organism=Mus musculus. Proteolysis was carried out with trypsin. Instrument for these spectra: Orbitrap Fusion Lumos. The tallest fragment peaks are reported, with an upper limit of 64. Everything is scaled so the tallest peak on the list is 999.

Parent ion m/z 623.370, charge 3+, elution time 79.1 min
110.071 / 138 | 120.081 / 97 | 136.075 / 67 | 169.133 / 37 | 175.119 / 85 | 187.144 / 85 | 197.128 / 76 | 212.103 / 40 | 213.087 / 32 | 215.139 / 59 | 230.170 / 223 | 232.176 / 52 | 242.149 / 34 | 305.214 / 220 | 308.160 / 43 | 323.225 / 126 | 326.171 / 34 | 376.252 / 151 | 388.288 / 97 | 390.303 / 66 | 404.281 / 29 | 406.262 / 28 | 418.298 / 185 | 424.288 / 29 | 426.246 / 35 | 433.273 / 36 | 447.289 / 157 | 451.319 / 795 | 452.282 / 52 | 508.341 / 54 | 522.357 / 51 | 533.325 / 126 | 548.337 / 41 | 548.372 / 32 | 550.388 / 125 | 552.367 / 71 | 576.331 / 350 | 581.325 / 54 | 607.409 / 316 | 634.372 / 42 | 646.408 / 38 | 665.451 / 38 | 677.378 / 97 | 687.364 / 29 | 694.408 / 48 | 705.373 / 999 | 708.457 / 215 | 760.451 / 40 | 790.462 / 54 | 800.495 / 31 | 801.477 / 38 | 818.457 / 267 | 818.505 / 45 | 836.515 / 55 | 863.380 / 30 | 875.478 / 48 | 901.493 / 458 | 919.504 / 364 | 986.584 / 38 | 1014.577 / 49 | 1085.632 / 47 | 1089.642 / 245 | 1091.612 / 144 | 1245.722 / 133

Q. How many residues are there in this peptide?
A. The peptide has 12 residues.

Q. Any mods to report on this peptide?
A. Yes, specifically a TMTpro tag on the N-terminus and a TMTpro tag on K12.

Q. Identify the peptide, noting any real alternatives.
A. [TMTpro]-AAEEITLQTGVK[TMTpro]
Reliability: secure
Close rivals: -

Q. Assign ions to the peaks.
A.
* 187.144 = internal IT-CO
* 197.128 = internal IT-H2O
* 215.139 = internal IT
* 242.149 = internal LQ
* 305.214 = cleaved tag
* 376.252 = b1
* 447.289 = b2
* 451.319 = y1
* 548.337 = a3
* 550.388 = y2
* 576.331 = b3
* 607.409 = y3
* 677.378 = a4
* 687.364 = b4-H2O
* 705.373 = b4
* 708.457 = y4
* 790.462 = a5
* 818.457 = b5
* 818.505 = y5-H2O
* 836.515 = y5
* 901.493 = b6-H2O
* 919.504 = b6
* 1014.577 = b7-H2O

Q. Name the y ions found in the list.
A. y1, y2, y3, y4 and y5.